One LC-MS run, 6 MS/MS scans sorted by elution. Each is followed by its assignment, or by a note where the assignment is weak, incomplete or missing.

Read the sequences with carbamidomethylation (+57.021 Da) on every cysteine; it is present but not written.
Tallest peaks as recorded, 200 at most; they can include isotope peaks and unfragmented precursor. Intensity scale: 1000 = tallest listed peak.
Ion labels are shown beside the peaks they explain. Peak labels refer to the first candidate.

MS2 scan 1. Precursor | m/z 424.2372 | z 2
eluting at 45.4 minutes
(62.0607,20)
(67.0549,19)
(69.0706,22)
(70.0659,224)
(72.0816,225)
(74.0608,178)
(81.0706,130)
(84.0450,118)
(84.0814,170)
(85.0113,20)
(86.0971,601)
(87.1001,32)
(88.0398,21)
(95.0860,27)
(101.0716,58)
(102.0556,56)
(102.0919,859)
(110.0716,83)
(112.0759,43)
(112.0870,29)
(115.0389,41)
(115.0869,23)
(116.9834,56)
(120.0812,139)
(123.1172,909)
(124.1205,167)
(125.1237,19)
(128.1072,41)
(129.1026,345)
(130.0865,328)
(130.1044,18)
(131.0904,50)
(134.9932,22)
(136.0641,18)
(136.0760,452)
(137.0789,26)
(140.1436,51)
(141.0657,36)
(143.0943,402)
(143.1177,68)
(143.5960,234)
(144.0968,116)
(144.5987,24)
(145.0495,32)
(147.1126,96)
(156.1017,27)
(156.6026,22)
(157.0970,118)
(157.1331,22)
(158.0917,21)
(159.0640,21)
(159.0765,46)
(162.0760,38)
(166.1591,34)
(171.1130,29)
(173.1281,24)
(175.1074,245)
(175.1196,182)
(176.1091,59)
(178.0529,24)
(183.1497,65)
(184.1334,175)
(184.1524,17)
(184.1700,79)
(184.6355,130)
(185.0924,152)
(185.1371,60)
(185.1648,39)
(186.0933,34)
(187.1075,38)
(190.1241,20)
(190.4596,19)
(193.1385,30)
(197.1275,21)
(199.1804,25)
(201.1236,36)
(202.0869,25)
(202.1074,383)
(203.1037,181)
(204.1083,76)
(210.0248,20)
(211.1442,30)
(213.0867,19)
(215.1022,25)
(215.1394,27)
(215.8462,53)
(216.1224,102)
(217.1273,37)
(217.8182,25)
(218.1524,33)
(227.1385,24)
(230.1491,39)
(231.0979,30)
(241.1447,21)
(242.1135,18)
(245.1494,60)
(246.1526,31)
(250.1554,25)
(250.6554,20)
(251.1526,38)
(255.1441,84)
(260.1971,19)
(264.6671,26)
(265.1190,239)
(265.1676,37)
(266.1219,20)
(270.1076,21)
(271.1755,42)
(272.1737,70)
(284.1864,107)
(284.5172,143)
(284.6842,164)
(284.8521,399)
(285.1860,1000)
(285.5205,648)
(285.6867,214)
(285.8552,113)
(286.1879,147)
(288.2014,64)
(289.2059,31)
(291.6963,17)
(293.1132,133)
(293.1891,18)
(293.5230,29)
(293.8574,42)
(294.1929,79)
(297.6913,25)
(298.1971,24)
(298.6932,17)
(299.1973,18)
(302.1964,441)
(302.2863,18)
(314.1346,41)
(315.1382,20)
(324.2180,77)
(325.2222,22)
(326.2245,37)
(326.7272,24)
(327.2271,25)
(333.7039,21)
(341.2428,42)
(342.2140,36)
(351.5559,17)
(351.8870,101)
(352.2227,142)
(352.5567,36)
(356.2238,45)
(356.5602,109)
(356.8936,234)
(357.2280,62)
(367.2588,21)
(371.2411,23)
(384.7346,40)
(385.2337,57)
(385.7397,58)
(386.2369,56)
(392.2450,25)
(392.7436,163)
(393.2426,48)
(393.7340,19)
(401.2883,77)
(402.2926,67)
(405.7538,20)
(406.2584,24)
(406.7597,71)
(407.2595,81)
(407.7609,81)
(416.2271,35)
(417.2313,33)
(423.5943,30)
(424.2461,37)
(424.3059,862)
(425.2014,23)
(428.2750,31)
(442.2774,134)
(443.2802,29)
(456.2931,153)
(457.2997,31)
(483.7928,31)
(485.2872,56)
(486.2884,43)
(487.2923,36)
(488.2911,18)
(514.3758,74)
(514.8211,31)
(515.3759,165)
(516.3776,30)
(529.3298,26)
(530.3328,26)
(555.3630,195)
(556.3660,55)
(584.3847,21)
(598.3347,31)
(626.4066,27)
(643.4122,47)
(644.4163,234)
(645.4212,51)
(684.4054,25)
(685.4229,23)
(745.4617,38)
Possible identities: unassigned

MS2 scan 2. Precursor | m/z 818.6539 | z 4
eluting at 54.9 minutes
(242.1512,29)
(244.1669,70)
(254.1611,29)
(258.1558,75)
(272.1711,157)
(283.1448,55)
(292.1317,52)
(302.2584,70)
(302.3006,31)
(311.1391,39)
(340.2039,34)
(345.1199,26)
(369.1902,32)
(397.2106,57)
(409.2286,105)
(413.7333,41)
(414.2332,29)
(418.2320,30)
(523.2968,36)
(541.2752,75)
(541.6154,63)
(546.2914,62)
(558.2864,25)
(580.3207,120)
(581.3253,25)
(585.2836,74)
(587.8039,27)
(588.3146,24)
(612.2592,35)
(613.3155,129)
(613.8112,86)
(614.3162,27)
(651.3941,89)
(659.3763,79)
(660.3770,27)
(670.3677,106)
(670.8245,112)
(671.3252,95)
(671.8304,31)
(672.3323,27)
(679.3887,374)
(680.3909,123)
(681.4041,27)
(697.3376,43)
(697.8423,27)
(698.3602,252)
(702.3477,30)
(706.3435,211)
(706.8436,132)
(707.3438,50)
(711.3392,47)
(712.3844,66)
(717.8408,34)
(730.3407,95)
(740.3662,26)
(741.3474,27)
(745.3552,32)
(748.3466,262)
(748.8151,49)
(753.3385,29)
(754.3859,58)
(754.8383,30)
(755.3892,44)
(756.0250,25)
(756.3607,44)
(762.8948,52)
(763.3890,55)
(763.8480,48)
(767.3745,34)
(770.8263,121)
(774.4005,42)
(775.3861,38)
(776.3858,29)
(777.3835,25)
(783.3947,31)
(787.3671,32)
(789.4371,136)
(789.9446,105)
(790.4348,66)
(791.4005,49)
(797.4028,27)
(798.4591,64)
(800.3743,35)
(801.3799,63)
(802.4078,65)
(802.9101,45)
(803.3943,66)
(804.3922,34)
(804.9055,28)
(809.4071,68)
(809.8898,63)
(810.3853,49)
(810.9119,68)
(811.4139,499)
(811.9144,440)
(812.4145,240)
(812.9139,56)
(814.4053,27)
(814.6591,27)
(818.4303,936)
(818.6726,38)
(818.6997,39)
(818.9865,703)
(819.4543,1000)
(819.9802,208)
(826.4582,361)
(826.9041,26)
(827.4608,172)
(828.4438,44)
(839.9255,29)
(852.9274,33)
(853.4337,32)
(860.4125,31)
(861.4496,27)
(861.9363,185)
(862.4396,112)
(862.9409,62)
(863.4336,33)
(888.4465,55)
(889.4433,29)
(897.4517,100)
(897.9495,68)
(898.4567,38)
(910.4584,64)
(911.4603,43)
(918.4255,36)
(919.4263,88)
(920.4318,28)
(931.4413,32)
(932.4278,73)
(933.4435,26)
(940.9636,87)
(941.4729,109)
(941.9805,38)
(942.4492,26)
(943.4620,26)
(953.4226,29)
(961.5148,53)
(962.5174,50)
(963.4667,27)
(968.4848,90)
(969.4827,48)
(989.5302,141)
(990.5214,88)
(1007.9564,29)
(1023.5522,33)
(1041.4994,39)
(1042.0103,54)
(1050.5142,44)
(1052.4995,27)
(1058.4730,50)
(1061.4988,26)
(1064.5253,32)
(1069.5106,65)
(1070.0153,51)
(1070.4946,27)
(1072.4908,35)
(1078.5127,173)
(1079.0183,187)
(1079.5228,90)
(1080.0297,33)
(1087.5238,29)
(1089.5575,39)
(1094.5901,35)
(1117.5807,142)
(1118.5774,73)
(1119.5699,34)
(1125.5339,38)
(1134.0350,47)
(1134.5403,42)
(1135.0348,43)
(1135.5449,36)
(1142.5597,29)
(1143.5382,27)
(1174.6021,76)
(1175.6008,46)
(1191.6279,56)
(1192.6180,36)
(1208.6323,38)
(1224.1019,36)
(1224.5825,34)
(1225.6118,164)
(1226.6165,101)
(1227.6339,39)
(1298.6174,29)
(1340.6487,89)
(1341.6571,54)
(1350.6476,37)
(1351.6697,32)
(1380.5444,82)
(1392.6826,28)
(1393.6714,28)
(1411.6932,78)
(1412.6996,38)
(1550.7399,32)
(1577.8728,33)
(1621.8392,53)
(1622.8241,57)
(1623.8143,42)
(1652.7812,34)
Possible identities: no reliable match

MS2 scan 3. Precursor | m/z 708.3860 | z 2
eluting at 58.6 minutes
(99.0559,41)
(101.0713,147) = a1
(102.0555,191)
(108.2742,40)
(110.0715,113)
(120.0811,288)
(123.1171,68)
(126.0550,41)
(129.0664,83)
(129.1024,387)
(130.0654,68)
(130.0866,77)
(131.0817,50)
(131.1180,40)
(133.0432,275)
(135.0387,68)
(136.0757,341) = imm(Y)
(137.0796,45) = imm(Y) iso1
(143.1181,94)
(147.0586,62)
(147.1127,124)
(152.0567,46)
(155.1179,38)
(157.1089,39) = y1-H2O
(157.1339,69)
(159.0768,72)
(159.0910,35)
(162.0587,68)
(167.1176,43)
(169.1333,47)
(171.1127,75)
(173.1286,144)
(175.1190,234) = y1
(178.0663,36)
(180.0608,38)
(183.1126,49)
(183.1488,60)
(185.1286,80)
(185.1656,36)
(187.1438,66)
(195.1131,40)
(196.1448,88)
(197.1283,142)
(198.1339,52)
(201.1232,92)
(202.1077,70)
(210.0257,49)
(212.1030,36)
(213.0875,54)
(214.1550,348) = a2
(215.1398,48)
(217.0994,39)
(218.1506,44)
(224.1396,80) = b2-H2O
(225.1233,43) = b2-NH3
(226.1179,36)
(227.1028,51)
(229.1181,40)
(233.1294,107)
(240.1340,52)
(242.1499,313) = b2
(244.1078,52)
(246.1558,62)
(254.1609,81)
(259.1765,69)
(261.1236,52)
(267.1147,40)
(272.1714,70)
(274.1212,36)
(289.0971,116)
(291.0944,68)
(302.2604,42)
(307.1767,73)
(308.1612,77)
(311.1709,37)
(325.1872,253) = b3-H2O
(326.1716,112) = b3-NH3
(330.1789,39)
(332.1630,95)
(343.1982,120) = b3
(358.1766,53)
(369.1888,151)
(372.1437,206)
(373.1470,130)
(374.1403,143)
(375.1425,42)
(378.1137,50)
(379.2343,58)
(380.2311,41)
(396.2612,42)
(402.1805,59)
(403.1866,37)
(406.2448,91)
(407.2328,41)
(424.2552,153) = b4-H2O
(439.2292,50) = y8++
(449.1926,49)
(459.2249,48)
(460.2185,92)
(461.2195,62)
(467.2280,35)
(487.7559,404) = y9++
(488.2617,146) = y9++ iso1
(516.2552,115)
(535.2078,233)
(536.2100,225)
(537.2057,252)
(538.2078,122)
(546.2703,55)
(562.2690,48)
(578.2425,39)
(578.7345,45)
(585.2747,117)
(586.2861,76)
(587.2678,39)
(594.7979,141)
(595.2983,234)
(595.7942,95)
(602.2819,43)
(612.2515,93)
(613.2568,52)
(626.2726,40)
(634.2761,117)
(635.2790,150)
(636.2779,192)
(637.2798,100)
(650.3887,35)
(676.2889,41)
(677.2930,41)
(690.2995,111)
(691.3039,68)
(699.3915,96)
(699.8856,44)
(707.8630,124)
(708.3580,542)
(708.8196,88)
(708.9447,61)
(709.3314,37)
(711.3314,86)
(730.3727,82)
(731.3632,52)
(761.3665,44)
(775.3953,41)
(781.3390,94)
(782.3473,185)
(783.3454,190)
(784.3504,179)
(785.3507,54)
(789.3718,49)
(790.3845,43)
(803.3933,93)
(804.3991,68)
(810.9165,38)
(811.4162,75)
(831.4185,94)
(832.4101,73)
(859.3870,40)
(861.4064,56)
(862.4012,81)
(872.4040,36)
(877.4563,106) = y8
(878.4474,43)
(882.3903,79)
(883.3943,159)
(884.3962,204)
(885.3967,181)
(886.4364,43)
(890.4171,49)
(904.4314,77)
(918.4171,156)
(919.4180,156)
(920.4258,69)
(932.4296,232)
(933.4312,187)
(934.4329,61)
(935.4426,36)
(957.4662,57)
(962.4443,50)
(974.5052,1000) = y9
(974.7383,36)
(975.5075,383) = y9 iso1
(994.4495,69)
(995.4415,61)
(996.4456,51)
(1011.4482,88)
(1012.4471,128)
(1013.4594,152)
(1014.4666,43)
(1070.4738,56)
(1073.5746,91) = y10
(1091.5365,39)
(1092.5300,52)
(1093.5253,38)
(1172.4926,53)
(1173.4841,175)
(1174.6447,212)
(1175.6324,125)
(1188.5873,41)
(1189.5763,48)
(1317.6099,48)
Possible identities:
* QITVPPQLGYGSR (probable)
Modified residues: none
Protein: peptidylprolyl isomerase (FKB2, D7FVA7)

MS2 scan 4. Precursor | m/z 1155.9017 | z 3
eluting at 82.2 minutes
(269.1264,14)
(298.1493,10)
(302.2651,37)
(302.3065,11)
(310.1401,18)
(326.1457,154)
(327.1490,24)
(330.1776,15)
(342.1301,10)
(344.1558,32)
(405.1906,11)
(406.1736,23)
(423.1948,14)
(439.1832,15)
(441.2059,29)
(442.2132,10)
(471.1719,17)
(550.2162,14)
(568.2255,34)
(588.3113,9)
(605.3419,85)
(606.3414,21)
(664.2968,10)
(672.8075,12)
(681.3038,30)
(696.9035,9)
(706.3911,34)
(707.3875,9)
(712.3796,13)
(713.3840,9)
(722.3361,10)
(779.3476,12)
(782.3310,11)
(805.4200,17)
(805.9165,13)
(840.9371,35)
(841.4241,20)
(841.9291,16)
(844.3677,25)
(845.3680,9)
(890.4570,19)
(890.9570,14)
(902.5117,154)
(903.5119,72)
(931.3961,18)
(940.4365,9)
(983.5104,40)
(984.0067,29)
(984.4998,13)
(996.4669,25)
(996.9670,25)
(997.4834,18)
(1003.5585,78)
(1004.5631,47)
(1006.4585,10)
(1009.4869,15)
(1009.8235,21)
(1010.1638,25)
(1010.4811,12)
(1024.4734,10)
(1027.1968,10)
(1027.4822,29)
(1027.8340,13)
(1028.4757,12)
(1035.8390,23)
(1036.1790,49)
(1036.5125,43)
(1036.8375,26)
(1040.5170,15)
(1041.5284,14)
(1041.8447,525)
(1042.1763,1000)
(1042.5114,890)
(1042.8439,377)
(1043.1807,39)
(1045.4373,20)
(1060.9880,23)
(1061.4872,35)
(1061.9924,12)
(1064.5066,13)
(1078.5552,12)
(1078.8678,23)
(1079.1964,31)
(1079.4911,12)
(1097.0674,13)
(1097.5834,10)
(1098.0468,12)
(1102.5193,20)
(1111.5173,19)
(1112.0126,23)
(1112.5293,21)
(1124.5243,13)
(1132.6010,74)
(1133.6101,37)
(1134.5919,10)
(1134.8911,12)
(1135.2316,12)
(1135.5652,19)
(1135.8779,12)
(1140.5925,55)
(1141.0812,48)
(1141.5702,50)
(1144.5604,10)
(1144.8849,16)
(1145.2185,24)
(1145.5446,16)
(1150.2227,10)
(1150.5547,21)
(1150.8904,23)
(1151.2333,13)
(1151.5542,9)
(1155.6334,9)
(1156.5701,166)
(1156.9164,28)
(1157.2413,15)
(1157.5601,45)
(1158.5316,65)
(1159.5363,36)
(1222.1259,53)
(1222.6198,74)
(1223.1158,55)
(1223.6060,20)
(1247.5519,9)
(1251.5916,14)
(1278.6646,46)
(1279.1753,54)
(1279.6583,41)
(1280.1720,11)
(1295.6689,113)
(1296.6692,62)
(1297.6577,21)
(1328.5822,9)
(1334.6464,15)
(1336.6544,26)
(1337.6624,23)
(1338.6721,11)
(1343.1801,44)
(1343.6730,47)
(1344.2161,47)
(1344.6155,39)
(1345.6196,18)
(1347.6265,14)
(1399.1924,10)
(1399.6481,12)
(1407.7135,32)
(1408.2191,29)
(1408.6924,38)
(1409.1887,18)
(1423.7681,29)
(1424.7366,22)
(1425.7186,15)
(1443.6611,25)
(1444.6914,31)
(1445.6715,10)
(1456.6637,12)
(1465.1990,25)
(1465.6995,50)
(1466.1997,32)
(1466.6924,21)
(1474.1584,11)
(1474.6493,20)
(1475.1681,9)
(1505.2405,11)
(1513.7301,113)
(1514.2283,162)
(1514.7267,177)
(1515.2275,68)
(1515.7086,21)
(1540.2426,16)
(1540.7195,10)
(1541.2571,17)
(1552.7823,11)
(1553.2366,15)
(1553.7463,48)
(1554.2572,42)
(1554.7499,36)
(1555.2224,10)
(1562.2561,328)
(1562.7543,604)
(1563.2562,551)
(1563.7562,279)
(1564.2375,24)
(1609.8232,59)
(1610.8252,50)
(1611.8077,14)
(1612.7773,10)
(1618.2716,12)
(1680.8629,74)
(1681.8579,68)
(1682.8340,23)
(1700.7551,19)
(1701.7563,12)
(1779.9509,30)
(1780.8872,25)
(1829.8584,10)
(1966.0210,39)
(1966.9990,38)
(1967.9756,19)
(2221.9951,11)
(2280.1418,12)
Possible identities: no peptide assigned

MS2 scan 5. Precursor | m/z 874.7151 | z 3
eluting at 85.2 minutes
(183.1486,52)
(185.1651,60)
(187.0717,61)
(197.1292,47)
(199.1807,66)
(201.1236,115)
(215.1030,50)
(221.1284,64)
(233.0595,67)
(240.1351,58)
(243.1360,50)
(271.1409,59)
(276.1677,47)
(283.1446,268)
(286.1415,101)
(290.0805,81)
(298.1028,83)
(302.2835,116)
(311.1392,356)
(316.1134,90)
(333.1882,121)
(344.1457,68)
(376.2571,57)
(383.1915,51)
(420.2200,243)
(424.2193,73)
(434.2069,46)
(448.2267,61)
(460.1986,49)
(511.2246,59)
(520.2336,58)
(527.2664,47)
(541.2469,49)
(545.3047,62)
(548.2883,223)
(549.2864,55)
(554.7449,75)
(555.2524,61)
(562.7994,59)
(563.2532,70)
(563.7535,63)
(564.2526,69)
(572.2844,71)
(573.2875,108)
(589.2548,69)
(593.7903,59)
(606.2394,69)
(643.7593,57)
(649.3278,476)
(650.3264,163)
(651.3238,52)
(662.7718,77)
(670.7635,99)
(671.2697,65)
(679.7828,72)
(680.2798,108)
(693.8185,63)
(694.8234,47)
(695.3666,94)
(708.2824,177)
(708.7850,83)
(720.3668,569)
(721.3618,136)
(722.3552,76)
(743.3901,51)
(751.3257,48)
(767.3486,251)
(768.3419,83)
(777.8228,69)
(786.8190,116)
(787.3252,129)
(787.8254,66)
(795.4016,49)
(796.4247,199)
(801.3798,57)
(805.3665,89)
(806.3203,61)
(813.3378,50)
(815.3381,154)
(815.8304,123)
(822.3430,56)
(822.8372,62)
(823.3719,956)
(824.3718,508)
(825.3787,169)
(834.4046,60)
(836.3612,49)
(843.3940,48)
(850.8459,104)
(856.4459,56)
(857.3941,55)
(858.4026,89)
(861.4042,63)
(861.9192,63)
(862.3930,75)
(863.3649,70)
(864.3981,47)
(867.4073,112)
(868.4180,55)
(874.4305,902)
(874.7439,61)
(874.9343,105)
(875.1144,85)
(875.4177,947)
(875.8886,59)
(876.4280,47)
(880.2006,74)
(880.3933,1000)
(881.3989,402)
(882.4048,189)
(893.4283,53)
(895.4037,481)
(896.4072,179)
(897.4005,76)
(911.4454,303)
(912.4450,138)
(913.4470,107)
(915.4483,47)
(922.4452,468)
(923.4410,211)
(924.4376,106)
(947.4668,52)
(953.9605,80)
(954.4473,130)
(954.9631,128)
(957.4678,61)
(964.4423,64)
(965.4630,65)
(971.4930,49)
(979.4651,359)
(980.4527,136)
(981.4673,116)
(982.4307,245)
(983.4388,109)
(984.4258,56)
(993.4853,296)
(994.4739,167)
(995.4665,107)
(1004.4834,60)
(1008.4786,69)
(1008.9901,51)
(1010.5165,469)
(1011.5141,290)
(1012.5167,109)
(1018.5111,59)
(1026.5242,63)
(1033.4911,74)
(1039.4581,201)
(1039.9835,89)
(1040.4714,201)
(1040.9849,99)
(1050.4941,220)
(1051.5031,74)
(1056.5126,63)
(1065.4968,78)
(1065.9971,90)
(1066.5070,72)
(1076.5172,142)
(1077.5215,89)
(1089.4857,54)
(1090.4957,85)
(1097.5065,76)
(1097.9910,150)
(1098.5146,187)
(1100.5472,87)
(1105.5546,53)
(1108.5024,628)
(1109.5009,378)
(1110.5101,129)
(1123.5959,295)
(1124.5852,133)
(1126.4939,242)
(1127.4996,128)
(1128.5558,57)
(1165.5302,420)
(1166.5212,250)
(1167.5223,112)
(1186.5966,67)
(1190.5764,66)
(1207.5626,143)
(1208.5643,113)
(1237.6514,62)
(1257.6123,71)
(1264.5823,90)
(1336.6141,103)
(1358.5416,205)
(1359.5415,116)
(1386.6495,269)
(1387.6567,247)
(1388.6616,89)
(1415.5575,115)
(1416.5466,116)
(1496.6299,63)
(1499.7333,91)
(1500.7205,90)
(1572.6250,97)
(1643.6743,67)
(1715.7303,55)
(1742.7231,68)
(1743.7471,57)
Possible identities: unassigned
Seems to contain ions of: YFIYKIENDAEIIVDTFGDKTK (3+), giving b2 311.14, y3 376.26, y7 796.42, y8 911.45, y9 1010.52, y10 1123.60, b10 1257.61, b11 1386.65, b12 1499.73

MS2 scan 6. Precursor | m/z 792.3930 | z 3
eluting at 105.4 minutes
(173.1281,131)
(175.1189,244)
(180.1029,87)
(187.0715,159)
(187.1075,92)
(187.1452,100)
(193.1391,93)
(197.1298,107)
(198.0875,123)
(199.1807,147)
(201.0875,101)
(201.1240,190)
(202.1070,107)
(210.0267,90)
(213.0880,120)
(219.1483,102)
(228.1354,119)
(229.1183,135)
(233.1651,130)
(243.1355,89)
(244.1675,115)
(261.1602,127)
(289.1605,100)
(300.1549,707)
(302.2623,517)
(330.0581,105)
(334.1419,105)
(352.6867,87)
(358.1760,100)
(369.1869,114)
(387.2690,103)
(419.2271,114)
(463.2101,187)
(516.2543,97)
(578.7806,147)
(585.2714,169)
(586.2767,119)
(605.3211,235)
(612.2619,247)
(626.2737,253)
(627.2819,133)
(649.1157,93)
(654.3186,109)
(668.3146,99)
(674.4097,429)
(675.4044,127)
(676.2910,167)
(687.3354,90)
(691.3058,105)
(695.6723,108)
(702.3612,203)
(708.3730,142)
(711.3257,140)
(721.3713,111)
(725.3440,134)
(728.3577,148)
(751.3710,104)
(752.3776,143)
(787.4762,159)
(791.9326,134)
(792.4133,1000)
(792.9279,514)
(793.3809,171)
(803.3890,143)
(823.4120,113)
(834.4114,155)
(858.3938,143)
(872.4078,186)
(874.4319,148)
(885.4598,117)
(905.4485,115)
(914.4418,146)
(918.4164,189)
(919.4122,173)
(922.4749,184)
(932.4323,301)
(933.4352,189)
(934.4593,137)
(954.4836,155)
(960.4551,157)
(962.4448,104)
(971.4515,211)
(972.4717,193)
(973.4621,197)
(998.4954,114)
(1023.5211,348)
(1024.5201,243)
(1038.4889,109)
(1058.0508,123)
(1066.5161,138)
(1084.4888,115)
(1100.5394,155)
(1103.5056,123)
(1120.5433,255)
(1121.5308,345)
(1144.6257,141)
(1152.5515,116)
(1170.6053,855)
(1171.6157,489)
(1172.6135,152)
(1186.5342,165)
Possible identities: none found

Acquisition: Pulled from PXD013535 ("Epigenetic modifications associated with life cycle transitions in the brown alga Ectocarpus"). The sample originates from Ectocarpus siliculosus. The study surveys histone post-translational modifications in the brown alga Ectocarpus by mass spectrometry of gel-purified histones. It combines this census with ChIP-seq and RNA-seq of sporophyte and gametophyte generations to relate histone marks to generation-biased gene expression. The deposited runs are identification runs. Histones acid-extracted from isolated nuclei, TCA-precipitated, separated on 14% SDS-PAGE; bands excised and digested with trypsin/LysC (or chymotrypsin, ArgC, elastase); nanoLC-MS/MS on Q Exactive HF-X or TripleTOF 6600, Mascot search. The protein sample was treated with trypsin for digestion. The spectra come from Q Exactive HF-X, and fragmentation was by HCD.